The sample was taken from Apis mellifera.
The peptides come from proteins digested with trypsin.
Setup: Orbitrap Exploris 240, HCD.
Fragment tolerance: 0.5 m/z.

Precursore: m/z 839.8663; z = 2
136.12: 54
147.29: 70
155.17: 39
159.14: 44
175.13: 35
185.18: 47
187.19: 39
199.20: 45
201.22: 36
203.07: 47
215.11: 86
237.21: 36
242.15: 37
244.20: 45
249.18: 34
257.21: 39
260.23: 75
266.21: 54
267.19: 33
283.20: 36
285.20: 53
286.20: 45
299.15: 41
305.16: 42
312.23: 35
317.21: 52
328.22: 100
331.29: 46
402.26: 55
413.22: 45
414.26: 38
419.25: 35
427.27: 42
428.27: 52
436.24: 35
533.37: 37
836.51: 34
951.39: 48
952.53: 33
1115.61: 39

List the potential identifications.
SDGGFTYDTSDMAALK
P(correct): 0.99

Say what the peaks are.
260.23,y2 or b3
147.29,y1
402.26,y4
136.12,immonium Y
317.21,b4
951.39,y9
185.18,b2-H2O
203.07,b2
331.29,y3
299.15,b4-H2O
533.37,y5
242.15,b3-H2O or y2-H2O
175.13,a2
836.51,y8
952.53,y9 iso1

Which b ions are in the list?
b2 and b4.

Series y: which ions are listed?
y1, y3, y4, y5, y8 and y9.

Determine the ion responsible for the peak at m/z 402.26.
m/z 402.26 is identified as y4, representing the last 4 residues (AALK), charge 1+.

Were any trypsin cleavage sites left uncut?
Zero.